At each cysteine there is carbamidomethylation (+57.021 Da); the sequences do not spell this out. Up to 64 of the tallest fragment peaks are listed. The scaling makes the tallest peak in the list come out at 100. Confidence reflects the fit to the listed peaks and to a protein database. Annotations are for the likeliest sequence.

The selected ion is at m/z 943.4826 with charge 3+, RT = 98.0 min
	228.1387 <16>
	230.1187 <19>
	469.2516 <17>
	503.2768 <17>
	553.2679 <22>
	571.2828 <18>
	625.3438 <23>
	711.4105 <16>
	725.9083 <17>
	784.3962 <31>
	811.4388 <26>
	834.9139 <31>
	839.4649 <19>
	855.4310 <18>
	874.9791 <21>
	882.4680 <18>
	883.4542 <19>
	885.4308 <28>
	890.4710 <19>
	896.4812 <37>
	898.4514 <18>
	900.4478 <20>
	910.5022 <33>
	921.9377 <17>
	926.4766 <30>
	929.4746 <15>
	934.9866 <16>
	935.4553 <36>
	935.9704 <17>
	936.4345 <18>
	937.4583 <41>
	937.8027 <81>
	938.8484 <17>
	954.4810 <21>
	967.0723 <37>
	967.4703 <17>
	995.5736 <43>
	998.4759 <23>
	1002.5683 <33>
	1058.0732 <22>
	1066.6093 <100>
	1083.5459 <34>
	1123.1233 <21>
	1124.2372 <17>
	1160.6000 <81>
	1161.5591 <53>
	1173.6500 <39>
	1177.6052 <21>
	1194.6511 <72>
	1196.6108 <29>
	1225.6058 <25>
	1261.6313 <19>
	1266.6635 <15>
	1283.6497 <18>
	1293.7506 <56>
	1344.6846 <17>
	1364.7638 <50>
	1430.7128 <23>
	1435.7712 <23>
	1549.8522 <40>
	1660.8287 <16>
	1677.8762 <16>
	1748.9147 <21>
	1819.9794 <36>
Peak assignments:
811.4388 → y7
926.4766 → y8
1160.6000 → y10
1261.6313 → y11
1283.6497 → b11
1430.7128 → b12
784.3962 → b13 2+
834.9139 → b14 2+
883.4542 → b15 2+
937.4583 → precursor-H2O 3+
937.8027 → precursor-NH3 3+
Proposed sequence: RVPSIDVLCNEFHTPHDAAFFLSR (75%); alternatively something unlisted (25%)

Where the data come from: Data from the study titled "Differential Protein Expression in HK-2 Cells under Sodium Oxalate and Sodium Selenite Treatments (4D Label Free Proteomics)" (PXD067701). The origin of the sample is Homo sapiens. Experimental condition: strain: HK-2; material: cells. Digestion protease: trypsin. Peptides were fragmented with HCD and the spectra were recorded on Q Exactive.